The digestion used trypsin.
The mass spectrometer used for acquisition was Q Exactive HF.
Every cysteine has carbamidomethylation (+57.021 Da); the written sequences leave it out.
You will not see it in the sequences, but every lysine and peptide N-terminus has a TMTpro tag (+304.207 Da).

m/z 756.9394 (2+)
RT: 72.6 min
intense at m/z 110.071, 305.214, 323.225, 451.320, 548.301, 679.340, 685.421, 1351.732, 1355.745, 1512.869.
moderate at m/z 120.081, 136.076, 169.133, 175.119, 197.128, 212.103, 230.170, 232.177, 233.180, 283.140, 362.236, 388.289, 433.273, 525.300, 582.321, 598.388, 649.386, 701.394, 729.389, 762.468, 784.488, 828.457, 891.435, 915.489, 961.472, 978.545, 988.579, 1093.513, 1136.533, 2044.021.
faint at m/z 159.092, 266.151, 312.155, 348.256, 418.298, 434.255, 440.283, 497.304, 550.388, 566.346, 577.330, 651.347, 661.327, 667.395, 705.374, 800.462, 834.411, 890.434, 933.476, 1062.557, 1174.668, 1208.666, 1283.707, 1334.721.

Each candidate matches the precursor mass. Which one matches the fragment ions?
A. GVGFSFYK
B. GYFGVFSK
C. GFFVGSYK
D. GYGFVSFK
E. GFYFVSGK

(D)
Ion types: b and y; matched: 3 for A, 9 for B, 3 for C, 12 for D and 3 for E.

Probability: 99%
Labelled peaks:
120.081: immonium F
136.076: immonium Y
305.214: cleaved tag
362.236: b_1
451.320: y_1
497.304: a_2
525.300: b_2
582.321: b_3
598.388: y_2
685.421: y_3
701.394: a_4
729.389: b_4
784.488: y_4
800.462: a_5
828.457: b_5
915.489: b_6
988.579: y_6
1062.557: b_7
1512.869: p